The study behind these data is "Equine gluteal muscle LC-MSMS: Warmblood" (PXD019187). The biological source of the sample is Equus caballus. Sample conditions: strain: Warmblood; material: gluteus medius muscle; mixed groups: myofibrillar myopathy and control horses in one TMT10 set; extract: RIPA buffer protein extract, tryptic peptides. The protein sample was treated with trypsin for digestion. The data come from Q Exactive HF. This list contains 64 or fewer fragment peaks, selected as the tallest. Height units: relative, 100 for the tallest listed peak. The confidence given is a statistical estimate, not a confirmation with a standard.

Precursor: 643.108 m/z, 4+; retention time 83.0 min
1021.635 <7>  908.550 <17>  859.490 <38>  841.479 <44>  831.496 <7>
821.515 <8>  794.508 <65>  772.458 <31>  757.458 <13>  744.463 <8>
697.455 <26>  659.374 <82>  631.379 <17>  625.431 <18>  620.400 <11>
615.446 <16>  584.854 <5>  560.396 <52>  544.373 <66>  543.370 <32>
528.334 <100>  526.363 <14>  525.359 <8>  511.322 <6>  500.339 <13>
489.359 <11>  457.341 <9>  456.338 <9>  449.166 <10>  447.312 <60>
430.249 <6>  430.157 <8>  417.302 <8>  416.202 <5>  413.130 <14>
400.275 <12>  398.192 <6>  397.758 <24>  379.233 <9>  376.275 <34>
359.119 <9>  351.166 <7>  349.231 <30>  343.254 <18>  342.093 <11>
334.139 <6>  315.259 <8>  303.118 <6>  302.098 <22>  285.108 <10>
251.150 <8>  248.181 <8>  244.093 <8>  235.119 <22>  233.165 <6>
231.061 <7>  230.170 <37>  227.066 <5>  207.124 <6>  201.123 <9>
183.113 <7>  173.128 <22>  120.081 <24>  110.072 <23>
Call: [TMT6plex]-LGQMLSIQDDAFINPHLAK[TMT6plex] - secure, 99%
Chemical formula: C110[13C]8H191N27[15N]2O32S
Calculated mass: 2568.4140 Da
Explained intensity: 77%
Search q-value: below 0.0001
Source protein: Atypical kinase COQ8A, mitochondrial (COQ8A, A0A9L0SB36)
Protein positions: 301-319
Taxon: Equus caballus
Matched peaks: 110.072: H immonium; 120.081: F immonium; 173.128: LS-CO internal; 183.113: LS-H2O internal; 201.123: LS internal; 207.124: PH-CO internal; 230.170: cleaved tag; 231.061: DD internal; 235.119: PH internal; 244.093: QD internal; 251.150: HL internal; 302.098: DDA internal; 315.259: a1; 334.139: DAF internal; 343.254: b1; 349.231: y4²⁺; 359.119: QDD internal; 376.275: y1; 397.758: y5²⁺; 400.275: b2; 430.157: QDDA internal; 447.312: y2; 449.166: DDAF internal; 500.339: a3; 511.322: y7²⁺; 528.334: b3; 543.370: y3-NH3; 560.396: y3; 584.854: y8²⁺; 631.379: a4; 659.374: b4; 697.455: y4; 744.463: a5; 772.458: b5; 794.508: y5; 831.496: a6; 841.479: b6-H2O; 859.490: b6; 908.550: y6; 1021.635: y7